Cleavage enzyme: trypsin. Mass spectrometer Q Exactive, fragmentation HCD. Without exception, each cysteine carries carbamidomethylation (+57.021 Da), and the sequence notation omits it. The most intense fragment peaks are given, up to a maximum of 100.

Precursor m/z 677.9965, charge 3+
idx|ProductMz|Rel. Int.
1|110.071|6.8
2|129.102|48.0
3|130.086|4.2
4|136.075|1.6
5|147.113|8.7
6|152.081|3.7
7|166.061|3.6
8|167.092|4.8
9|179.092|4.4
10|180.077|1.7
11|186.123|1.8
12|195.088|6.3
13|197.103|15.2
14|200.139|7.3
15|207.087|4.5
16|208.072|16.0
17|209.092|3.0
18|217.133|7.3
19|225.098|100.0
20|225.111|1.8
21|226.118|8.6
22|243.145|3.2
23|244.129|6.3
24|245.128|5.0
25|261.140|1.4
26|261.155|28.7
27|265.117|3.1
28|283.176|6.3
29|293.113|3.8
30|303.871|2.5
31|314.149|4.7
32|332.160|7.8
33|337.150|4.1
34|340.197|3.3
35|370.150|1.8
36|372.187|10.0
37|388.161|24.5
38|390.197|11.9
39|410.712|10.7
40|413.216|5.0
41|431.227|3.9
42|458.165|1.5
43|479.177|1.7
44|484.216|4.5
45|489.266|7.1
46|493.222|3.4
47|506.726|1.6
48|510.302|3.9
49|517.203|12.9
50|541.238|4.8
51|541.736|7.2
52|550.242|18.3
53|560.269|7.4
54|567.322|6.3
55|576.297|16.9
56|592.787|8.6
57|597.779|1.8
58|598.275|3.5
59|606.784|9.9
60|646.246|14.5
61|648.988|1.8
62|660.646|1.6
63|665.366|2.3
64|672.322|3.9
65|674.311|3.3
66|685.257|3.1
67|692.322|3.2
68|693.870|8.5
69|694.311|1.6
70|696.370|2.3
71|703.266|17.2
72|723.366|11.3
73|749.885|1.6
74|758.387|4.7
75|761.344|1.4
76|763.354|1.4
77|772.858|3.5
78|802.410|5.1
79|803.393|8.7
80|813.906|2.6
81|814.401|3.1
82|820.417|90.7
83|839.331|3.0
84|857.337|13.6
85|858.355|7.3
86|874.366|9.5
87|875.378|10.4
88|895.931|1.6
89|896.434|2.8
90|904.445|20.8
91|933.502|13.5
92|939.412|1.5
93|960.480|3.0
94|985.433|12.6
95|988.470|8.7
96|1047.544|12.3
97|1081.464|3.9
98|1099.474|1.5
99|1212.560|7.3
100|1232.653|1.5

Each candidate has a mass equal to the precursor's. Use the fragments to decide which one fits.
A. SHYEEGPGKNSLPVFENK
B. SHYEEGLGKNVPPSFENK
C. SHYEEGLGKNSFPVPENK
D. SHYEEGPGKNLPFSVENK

D, namely SHYEEGPGKNLPFSVENK. Series b and y, matched ions: 20 for A, 12 for B, 13 for C and 27 for D.

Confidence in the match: near certain
Annotation: 147.113 y1 +K | 261.155 y2 +N | 390.197 y3 +E | 489.266 y4 +V | 576.297 y5 +S | 723.366 y6 +F | 820.417 y7 +P | 410.712 y7++ | 933.502 y8 +L | 1047.544 y9 +N | 1232.653 y11 +GK | 665.366 y12++ +P | 693.870 y13++ +G | 758.387 y14++ +E | 904.445 y16++ +YE | 648.988 y17+++ +H | 225.098 b2 +SH | 388.161 b3 +Y | 517.203 b4 +E | 646.246 b5 +E | 703.266 b6 +G | 857.337 b8 +PG | 985.433 b9 +K | 493.222 b9++ | 1099.474 b10 +N | 550.242 b10++ | 1212.560 b11 +L | 606.784 b11++ | 129.102 y1-H2O | 130.086 y1-NH3 | 243.145 y2-H2O | 244.129 y2-NH3 | 372.187 y3-H2O | 802.410 y7-H2O | 803.393 y7-NH3 | 749.885 y14-NH3++ | 813.906 y15-H2O++ | 814.401 y15-NH3++ | 895.931 y16-NH3++ | 207.087 b2-H2O | 370.150 b3-H2O | 685.257 b6-H2O | 839.331 b8-H2O | 484.216 b9-H2O++ | 1081.464 b10-H2O | 541.238 b10-H2O++ | 597.779 b11-H2O++ | 598.275 b11-NH3++ | 763.354 b14-H2O++ | 197.103 a2 | 672.322 p-NH3+++ | 186.123 int. GK | 217.133 int. PF-CO | 245.128 int. PF | 265.117 int. YE-CO | 283.176 int. PGK | 293.113 int. YE | 314.149 int. PFS-H2O | 332.160 int. PFS | 340.197 int. GPGK | 431.227 int. PFSV | 479.177 int. YEEG | 510.302 int. PGKNL | 560.269 int. PFSVE | 674.311 int. PFSVEN | 110.071 imm(H) | 136.075 imm(Y) | 896.434 y16-NH3++ M+1